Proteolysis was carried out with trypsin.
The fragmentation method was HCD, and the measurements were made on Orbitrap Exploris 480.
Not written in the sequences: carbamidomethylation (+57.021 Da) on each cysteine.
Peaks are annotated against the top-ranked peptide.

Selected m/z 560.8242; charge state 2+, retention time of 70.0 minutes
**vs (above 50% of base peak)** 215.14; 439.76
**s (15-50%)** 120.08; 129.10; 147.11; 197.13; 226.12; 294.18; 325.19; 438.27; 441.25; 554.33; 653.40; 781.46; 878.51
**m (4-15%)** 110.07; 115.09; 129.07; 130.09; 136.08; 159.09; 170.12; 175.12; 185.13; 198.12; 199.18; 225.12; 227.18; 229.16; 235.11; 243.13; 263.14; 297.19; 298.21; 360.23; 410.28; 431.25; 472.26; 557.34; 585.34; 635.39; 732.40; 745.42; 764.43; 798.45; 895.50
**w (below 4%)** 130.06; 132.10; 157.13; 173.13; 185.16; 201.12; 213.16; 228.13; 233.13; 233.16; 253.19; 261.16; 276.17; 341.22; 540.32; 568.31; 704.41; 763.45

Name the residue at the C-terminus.
K = lysine.

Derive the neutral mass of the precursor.
The neutral mass is 1119.634 Da, from (m/z − 1.00728) × 2.

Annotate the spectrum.
147.11 = y(1), 294.18 = y(2), 441.25 = y(3), 554.33 = y(4), 653.40 = y(5), 781.46 = y(6), 878.51 = y(7), 439.76 = y(7)++, 243.13 = b(2), 129.10 = y(1)-H2O, 130.09 = y(1)-NH3, 276.17 = y(2)-H2O, 764.43 = y(6)-NH3, 431.25 = y(7)-NH3++, 225.12 = b(2)-H2O, 215.14 = a(2), 185.16 = internal VL-CO, 198.12 = internal PQ-CO, 213.16 = internal VL, 226.12 = internal PQ, 228.13 = internal QV, 233.16 = internal LF-CO, 261.16 = internal LF, 325.19 = internal PQV, 341.22 = internal QVL, 360.23 = internal VLF, 438.27 = internal IPQV, 585.34 = internal PQVLF, 732.40 = internal PQVLFF, 120.08 = immonium F

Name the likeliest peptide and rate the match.
EIPQVLFFK (almost certain, 99%)

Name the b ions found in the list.
b2.

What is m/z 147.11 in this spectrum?
For m/z 147.11, the assignment is y(1): the last residue (K), charge 1+.

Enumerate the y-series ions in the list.
y1, y2, y3, y4, y5, y6 and y7.